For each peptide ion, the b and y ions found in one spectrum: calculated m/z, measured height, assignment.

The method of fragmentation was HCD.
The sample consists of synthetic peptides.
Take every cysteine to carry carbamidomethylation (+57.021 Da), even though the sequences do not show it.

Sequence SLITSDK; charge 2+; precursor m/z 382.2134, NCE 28
563.304	100 = y5
450.219	55 = y4
201.123	33 = b2
349.172	25 = y3
262.140	12 = y2
147.113	8 = y1
282.155	3 = y5++
676.388	3 = y6
314.207	1 = b3

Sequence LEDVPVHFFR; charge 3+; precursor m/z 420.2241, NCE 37
606.315	100 = y4
802.436	97 = y6
303.661	80 = y4++
469.256	67 = y3
705.383	36 = y5
175.119	28 = y1
401.722	26 = y6++
322.187	19 = y2
353.195	12 = y5++
243.134	9 = b2
901.504	3 = y7
451.256	2 = y7++
1016.531	2 = y8

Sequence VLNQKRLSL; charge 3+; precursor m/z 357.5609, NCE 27
486.303	100 = y8++
429.761	75 = y7++
616.414	34 = y5
744.473	29 = y6
132.102	25 = y1
858.516	17 = y7
488.319	15 = y4
219.134	11 = y2
372.740	7 = y6++
470.290	7 = b8++
213.160	5 = b2
308.711	3 = y5++

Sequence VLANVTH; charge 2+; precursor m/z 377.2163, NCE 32
156.077	100 = y1
257.124	82 = y2
541.273	52 = y5
213.160	24 = b2
470.236	15 = y4
356.193	14 = y3
654.357	14 = y6
398.240	3 = b4

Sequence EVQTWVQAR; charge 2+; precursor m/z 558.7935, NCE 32
760.410	100 = y6
473.283	94 = y4
659.362	81 = y5
374.215	61 = y3
888.469	50 = y7
175.119	39 = y1
246.156	24 = y2
871.431	18 = b7
229.118	12 = b2
357.177	12 = b3
330.185	3 = y5++
458.225	3 = b4
743.372	3 = b6
987.537	1 = y8

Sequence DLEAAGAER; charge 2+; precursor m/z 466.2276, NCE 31
703.337	100 = y7
574.294	96 = y6
503.257	61 = y5
432.220	56 = y4
229.118	47 = b2
358.161	21 = b3
175.119	14 = y1
252.132	7 = y5++
375.199	7 = y3
429.198	7 = b4
304.162	5 = y2

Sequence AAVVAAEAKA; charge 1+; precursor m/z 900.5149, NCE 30
412.255	100 = b5
341.218	88 = b4
242.150	87 = b3
612.335	80 = b7
483.293	66 = b6
289.187	40 = y3
560.304	33 = y6
683.372	33 = b8
489.267	32 = y5
218.150	21 = y2
418.230	21 = y4
659.372	19 = y7
143.081	13 = b2

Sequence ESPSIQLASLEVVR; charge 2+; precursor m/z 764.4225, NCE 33
1014.594	100 = y9
773.452	96 = y7
886.536	80 = y8
702.414	56 = y6
656.385	39 = y12++
175.119	24 = y1
1214.710	20 = y11
1127.678	19 = y10
502.298	13 = y4
373.256	12 = y3
615.382	11 = y5
274.187	9 = y2
1311.763	9 = y12
401.167	5 = b4
642.309	5 = b6
755.393	5 = b7
217.082	4 = b2
514.251	3 = b5
826.430	2 = b8
507.801	1 = y9++
699.901	1 = y13++

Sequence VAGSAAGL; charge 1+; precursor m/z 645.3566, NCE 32
386.203	100 = b5
171.113	60 = b2
457.241	55 = b6
189.123	52 = y2
315.166	45 = b4
260.160	43 = y3
228.134	40 = b3
331.198	19 = y4
475.251	18 = y6
514.262	18 = b7
132.102	13 = y1